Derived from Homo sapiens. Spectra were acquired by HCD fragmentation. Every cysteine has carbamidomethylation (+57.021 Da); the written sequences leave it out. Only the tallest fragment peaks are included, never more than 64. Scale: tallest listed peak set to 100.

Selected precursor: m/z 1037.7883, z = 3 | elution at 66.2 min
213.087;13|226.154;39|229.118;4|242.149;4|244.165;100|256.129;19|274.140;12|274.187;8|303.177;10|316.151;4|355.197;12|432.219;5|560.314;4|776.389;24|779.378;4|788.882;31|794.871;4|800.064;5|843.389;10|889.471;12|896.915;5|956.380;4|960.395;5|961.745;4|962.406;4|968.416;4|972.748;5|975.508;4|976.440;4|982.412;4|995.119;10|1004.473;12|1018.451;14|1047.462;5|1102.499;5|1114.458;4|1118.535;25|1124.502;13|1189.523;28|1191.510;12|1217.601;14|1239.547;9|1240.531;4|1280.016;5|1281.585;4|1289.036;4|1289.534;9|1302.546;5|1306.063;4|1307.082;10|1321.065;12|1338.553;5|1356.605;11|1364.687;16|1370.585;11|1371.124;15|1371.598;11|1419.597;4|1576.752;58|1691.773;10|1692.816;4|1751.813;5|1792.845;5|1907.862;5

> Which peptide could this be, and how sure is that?
#1 SVSVETQGDDWDTDPDFVNDISEKEQR, 0.99

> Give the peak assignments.
b3-18 256.129; b3 274.140; y2 303.177; int SVE 316.151; b4-18 355.197; y3 432.219; y4 560.314; y6 776.389; y13^2+ 788.882; y7 889.471; y15^2+ 896.915; b10 1018.451; y17^2+ 1047.462; y9 1118.535; y10 1217.601; y11 1364.687; y24^2+ 1419.597; y13 1576.752; y14 1691.773; y15 1792.845; y16 1907.862

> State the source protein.
Hematopoietic lineage cell-specific protein (HCLS1, P14317), residues 11 to 37.

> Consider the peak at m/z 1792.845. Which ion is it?
m/z 1792.845 is assigned as y15, that is, the last 15 residues (TDPDFVNDISEKEQR), charge 1+.

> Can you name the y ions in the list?
y2, y3, y4, y6, y7, y9, y10, y11, y13, y14, y15, y16, y17 and y24.

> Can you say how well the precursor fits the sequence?
The calculated m/z equals 1037.7936; accordingly, the error equals -5.1 ppm.